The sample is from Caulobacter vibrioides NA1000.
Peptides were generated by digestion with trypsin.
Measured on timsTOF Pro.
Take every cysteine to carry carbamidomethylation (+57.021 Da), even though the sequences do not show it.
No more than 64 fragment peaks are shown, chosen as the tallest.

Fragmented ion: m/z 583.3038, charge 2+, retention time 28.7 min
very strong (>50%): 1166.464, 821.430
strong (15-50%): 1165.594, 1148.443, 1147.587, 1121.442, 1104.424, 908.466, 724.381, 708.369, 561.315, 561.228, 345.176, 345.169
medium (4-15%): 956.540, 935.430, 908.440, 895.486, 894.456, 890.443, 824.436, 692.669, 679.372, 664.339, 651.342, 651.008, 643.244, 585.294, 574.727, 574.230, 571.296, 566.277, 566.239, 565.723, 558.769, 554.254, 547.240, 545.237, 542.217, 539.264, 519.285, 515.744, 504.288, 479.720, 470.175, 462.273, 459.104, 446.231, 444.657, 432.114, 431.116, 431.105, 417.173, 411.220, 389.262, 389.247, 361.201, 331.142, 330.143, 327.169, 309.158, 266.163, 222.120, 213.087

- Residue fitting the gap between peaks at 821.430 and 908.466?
  The gap equals 87.036 and corresponds to serine (S), which has a residue mass of 87.032.

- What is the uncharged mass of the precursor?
  1164.593 Da, found by subtracting 1.00728 from the m/z and multiplying the difference by 2.

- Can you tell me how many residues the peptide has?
  It has 9 residues.

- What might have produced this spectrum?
  * EKSPYSIWR [0.99]

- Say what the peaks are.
  821.430	y6
908.466	y7
561.315	y4
345.176	b3
724.381	y5
411.220	y6^2+
361.201	y2
327.169	b3-H2O

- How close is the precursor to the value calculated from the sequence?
  The calculated m/z comes out at 583.3037, for an error of +0.2 ppm.

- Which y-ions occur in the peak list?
  y2, y4, y5, y6 and y7.